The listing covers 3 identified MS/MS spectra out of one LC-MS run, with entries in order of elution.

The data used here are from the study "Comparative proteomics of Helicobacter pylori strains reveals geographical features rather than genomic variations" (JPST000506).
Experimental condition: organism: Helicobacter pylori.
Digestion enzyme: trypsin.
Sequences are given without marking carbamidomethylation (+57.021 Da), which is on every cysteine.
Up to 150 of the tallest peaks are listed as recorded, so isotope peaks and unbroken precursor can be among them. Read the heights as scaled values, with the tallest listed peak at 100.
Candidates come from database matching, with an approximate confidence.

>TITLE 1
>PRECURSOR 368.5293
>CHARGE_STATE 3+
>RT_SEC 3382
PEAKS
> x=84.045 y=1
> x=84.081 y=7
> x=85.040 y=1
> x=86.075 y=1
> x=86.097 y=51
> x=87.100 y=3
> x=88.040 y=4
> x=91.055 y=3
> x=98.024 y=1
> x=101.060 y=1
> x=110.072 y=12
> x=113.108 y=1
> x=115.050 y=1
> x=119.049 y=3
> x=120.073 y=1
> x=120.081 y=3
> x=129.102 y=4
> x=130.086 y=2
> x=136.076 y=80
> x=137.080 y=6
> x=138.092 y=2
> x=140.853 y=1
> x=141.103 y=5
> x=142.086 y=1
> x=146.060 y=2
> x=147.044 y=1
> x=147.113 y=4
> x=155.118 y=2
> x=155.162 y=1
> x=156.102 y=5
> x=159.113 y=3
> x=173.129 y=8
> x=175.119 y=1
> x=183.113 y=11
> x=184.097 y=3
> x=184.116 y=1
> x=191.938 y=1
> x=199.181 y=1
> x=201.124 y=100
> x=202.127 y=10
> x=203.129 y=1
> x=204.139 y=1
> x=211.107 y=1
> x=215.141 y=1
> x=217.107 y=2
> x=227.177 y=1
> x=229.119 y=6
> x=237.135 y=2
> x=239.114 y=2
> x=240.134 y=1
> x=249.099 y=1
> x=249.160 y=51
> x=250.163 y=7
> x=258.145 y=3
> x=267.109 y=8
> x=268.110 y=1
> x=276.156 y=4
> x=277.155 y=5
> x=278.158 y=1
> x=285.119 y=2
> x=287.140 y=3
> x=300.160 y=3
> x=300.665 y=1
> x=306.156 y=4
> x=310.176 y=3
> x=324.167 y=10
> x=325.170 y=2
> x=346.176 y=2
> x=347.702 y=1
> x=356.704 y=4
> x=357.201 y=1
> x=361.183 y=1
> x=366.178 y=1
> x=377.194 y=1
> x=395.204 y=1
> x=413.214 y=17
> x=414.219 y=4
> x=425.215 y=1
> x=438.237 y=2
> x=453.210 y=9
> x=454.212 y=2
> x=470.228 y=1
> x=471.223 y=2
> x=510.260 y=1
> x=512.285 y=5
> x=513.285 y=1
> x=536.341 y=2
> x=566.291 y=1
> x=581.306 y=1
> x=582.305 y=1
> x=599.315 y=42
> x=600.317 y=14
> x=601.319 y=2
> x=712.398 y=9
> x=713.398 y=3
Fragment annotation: 147.113: y1 +K; 276.156: y2 +E; 413.214: y3 +H; 512.285: y4 +V; 599.315: y5 +S; 300.160: y5^2; 712.398: y6 +I; 356.704: y6^2; 438.237: y7^2 +Y; 229.119: b2 +DL; 129.102: y1-18; 130.086: y1-17; 258.145: y2-18; 395.204: y3-18; 581.306: y5-18; 347.702: y6-18^2; 211.107: b2-18; 470.228: b8-18^2; 88.040: a1; 201.124: a2; 237.135: VH internal; 239.114: HE-28 internal; 249.099: HE-18 internal; 249.160: LY-28 internal; 267.109: HE internal; 277.155: LY internal; 306.156: SVH-18 internal; 324.167: SVH internal; 366.178: VHE internal; 453.210: SVHE internal; 84.045: imm(E-18); 84.081: imm(K-17); 86.097: imm(L/I); 110.072: imm(H); 136.076: imm(Y); 87.100: imm(L/I)+i; 137.080: imm(Y)+i; 202.127: a2+i; 203.129: a2+2i; 250.163: LY-28 internal+i; 268.110: HE internal+i; 278.158: LY internal+i; 325.170: SVH internal+i; 414.219: y3+i; 454.212: SVHE internal+i; 513.285: y4+i; 582.305: y5-18+i; 600.317: y5+i; 601.319: y5+2i; 713.398: y6+i
Best match: DLYISVHEK (confident)
Modifications: none | Bonds covered: 7 of 8

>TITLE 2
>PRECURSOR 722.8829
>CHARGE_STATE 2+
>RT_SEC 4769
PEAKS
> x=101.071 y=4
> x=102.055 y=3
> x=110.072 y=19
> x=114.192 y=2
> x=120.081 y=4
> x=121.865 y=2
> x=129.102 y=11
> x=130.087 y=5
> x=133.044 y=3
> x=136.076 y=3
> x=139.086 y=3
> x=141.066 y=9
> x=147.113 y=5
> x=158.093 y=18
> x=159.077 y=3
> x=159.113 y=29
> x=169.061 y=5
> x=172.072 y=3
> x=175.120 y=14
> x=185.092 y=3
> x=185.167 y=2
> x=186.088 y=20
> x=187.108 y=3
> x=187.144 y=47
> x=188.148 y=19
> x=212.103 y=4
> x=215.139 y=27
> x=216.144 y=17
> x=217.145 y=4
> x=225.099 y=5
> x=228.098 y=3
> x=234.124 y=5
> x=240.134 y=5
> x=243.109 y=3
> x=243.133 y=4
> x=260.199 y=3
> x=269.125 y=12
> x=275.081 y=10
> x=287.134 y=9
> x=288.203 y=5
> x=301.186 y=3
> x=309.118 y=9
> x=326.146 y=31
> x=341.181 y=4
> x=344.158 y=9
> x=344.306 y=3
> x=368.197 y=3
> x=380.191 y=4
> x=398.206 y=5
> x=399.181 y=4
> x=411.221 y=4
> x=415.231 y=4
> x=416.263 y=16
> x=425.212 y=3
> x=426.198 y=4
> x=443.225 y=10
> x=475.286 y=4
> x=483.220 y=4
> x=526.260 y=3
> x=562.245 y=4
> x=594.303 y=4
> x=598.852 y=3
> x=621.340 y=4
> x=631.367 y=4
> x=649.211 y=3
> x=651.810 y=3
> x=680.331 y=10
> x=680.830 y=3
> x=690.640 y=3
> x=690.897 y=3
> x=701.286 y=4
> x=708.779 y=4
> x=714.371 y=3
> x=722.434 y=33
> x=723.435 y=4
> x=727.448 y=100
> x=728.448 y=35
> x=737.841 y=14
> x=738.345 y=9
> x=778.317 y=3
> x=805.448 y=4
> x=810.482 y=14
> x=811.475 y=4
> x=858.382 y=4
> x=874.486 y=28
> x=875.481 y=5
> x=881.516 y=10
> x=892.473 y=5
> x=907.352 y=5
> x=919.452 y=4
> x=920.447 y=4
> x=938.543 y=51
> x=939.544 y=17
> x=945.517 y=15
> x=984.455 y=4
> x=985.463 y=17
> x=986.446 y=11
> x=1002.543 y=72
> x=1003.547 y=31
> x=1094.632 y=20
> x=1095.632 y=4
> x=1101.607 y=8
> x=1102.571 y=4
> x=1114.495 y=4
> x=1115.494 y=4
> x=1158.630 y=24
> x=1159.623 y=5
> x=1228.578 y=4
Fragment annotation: 175.120: y1 +R; 288.203: y2 +I; 416.263: y3 +Q; 727.448: y6 +PTI; 874.486: y7 +M[Oxidation]; 945.517: y8 +A; 1002.543: y9 +G; 1101.607: y10 +V; 1158.630: y11 +G; 186.088: b2 +NA; 287.134: b3 +T; 344.158: b4 +G; 443.225: b5 +V; 810.482: y7-64; 881.516: y8-64; 938.543: y9-64; 1094.632: y11-64; 621.340: y12-18^2; 169.061: b2-17; 269.125: b3-18; 326.146: b4-18; 425.212: b5-18; 426.198: b5-17; 483.220: b6-17; 701.286: b8-17; 158.093: a2; 415.231: a5; 714.371: prec-17^2; 141.066: TG-18 internal; 159.077: TG internal; 187.144: TI-28 internal; 215.139: TI internal; 101.071: imm(Q); 728.448: y6+i; 875.481: y7+i; 939.544: y9-64+i; 1003.547: y9+i; 1095.632: y11-64+i
Best match: NATGVGAM[Oxidation]PTIQIR (confident)
Modifications: oxidation on M8 | Bonds covered: 10 of 13

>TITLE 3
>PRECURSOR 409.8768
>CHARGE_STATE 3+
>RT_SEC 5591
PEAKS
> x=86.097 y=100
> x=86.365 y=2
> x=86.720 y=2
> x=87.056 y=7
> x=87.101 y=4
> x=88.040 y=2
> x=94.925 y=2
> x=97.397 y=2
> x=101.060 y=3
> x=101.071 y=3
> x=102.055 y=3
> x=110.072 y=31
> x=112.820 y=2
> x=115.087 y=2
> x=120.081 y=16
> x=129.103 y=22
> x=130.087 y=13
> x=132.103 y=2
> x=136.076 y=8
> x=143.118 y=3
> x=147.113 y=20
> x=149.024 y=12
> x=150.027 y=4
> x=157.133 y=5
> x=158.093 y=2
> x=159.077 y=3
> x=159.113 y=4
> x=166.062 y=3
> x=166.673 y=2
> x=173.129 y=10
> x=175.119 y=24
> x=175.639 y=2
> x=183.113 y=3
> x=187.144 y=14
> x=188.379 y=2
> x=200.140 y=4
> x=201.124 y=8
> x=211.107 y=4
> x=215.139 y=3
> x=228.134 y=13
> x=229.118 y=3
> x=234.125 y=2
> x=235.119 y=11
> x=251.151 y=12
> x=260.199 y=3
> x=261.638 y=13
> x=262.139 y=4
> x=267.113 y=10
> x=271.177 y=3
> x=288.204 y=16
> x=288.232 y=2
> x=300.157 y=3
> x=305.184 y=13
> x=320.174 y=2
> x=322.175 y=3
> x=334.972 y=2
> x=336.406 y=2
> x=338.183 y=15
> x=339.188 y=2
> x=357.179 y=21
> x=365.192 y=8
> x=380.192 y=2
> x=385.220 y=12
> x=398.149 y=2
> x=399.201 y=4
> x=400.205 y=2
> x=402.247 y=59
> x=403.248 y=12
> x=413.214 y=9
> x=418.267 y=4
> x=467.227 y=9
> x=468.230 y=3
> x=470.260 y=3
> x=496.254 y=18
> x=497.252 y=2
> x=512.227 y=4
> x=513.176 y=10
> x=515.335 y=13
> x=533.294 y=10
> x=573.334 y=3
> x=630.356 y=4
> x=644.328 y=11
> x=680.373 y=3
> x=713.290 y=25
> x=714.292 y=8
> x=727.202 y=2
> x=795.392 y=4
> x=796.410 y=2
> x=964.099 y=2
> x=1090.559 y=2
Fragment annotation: 175.119: y1 +R; 288.204: y2 +L; 402.247: y3 +N; 515.335: y4 +I; 630.356: y5 +D; 201.124: b2 +SL; 338.183: b3 +H; 467.227: b4 +E; 713.290: b6 +MD; 158.093: y1-17; 271.177: y2-17; 385.220: y3-17; 183.113: b2-18; 320.174: b3-18; 173.129: a2; 200.140: IN-28 internal; 228.134: IN internal; 229.118: DI internal; 380.192: LHE internal; 398.149: HEM internal; 513.176: HEMD internal; 86.097: imm(L/I); 87.056: imm(N); 88.040: imm(D); 102.055: imm(E); 110.072: imm(H); 339.188: b3+i; 403.248: y3+i; 468.230: b4+i; 714.292: b6+i
Best match: SLHEMDINLR (confident)
Modifications: none | Bonds covered: 8 of 9
Likely also present: LHNM[Oxidation]LTLDALPHDK (4+, m/z 409.22): 147.113: y1; 251.151: b2; 262.139: y2; 365.192: b3; 399.201: y3; 496.254: y4; 512.227: b4; 680.373: y6